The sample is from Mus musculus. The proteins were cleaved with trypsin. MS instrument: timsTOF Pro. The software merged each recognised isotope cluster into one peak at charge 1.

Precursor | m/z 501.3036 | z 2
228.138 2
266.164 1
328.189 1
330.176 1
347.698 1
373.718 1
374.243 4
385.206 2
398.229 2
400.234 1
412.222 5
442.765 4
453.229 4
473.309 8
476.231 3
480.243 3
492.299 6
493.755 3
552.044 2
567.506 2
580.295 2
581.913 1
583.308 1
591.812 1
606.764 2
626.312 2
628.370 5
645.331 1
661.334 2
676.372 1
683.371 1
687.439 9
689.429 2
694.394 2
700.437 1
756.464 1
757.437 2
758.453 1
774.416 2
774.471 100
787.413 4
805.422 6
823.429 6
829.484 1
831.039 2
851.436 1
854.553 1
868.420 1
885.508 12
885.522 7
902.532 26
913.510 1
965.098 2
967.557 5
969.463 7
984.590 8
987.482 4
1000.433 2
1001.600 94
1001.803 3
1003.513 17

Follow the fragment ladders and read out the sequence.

Precursor at m/z 501.3036 and 2+, hence neutral mass 1000.593 Da.

y ions: C-terminus first, starting mass water plus a proton (19.018):
y 374.243: +355.225 = a gap that this step does not resolve
y 473.309: +99.066 = V
y 687.439: +214.130 = possibly L/I + T
y 774.471: +87.032 = S
y 902.532: +128.061 = Q
MH+ exceeds the last y ion by 99.07, corresponding to V

b fragments, read from the N-terminus, starting with one proton (1.007):
b2 228.138: +227.131 = possibly A + R, or L/I + N, or Q + V
b 628.370: +400.232 = a gap that this step does not resolve
Last b -> MH+ - H2O (whole peptide): 355.22 = a gap that this step does not resolve

Result: VQS<214.130>V<355.225>, incomplete where a mass is shown.

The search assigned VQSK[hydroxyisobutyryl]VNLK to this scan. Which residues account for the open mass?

214.130 = K[hydroxyisobutyryl] (calculated 214.132)
355.225 = NLK (calculated 355.222)
Total: 1000.592 Da calculated, 1000.593 Da from the precursor.

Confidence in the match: very likely, 90%
Assignments: b2 (228.138) | y3 (374.243) | y7-H2O^2+ (442.765) | y4 (473.309) | precursor-H2O^2+ (492.299) | b5 (628.370) | y5 (687.439) | y6-H2O (756.464) | y6-NH3 (757.437) | y6 (774.471) | y7-NH3 (885.508) | y7 (902.532) | precursor (1001.600)